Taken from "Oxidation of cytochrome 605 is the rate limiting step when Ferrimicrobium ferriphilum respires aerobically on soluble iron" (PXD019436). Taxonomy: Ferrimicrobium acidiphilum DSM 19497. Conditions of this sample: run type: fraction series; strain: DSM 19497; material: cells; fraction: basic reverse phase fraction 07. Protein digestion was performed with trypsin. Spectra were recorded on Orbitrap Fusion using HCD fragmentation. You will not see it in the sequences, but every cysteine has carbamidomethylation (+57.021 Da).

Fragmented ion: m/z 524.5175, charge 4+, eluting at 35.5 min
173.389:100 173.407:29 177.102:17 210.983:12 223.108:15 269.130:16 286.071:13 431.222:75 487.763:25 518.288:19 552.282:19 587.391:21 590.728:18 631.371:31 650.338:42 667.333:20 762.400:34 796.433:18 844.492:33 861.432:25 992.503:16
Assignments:
m/z 518.288: y4
m/z 631.371: y5
m/z 762.400: y6
m/z 992.503: y8
m/z 269.130: b4++
m/z 650.338: b5
m/z 861.432: b7
m/z 431.222: b7++
m/z 487.763: b8++
m/z 552.282: b9++
m/z 667.333: b11++
Sequence: RHQDLPNLETEMLEEIK
Match confidence: very high
Modified residues: none | Monoisotopic mass: 2094.0416 Da | Precursor mass error: -0.3 ppm | Matched intensity: 54% | Source protein: DNA-directed RNA polymerase subunit beta' (rpoC, A0A0D8FX28) | Protein positions: 151-167 | Species: Ferrimicrobium acidiphilum | Measured neutral mass: 2094.041 Da